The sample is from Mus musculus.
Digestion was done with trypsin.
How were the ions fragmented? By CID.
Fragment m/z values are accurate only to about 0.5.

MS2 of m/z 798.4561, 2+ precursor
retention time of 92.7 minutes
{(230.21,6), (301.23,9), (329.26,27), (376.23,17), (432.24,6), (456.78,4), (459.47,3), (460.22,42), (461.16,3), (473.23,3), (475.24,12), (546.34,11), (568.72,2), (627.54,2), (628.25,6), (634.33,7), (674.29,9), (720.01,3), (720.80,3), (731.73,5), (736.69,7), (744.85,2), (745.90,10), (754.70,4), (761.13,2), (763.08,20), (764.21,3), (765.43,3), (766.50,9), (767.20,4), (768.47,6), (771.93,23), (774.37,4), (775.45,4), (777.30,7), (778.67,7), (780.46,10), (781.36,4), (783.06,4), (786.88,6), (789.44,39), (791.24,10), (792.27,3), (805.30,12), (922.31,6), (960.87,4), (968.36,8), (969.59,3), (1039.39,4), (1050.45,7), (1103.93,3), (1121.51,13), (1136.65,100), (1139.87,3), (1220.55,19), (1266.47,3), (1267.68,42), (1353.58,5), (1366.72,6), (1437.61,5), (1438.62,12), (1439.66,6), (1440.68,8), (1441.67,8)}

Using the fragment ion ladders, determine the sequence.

The uncharged mass of the precursor at m/z 798.4561 (2+) is 1594.898 Da.

Starting from water plus a proton (19.018), the y series reads from the C-terminus:
y1 376.23: +357.21 = K(+229.16)
y2 475.24: +99.01 = V
y3 546.34: +71.10 = A
y4 674.29: +127.95 = Q
y5 805.30: +131.01 = M
y6 968.36: +163.06 = Y
y7 1039.39: +71.03 = A
y8 1136.65: +97.26 = P
y9 1267.68: +131.03 = M
Mass difference, last y ion to MH+: 328.22 = V with the terminal +229.16

b series, N-terminal end first, starting from the mass of a proton (1.007):
b1 329.26: +328.25 = V with the terminal +229.16
b2 460.22: +130.96 = M
b4 628.25: +168.03 = a gap that may be A + P (this step gives no order)
b5 791.24: +162.99 = Y
b6 922.31: +131.07 = M
b7 1050.45: +128.14 = Q
b8 1121.51: +71.06 = A
b9 1220.55: +99.04 = V
Subtract the last b ion from the whole peptide (MH+, less water): 357.34 = K(+229.16)

Matched to (tmt)-VMPAYMQAVK(tmt), 1594.898 Da calc.

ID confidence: 0.99
Explained peaks: 301.23 (a1); 329.26 (b1); 376.23 (y1); 432.24 (a2); 460.22 (b2); 461.16 (b2 iso1); 475.24 (y2); 546.34 (y3); 568.72 (y8 2+); 628.25 (b4); 634.33 (y9 2+); 674.29 (y4); 789.44 (precursor-H2O 2+); 791.24 (b5); 792.27 (b5 iso1); 805.30 (y5); 922.31 (b6); 968.36 (y6); 1039.39 (y7); 1050.45 (b7); 1121.51 (b8); 1136.65 (y8); 1220.55 (b9); 1267.68 (y9)